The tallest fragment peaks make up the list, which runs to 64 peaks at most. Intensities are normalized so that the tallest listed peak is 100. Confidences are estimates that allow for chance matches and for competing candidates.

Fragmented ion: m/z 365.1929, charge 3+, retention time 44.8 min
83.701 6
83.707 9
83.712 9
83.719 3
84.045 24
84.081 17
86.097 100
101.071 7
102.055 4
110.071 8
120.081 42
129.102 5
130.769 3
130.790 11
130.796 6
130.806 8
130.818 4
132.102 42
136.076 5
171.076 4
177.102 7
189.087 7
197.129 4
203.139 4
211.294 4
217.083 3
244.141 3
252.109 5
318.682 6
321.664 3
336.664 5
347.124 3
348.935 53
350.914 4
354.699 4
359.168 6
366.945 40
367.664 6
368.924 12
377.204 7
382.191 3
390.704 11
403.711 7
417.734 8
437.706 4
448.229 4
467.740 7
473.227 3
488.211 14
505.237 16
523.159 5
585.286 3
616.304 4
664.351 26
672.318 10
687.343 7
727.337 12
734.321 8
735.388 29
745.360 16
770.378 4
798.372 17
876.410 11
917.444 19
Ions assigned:
mz,ion
84.045,immonium E-H2O
84.081,immonium K-NH3
86.097,immonium L/I
101.071,immonium Q
102.055,immonium E
120.081,immonium F
132.102,y(1)
203.139,y(2)
244.141,b(2)
359.168,b(3)
382.191,b(6)++
437.706,b(7)-NH3++
473.227,b(8)-NH3++
488.211,b(4)
616.304,b(5)
745.360,b(6)-H2O
Call: SRDEKFQAL (0.99)
Formula: C47H76N14O16
Error: +0.5 ppm
Explained intensity: 39%
Cleavages seen: 7 of 8
Measured neutral mass: 1092.557 Da

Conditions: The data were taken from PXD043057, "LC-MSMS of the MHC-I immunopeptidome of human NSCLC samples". The biological material was derived from Homo sapiens. Recorded for this sample: material: lung tumor tissue; clinical group: non-small cell lung carcinoma; extract: MHC class I immunoprecipitation (W6/32), eluted peptides. Digestion protocol: none (no protease). The instrument in this experiment was orbitrap.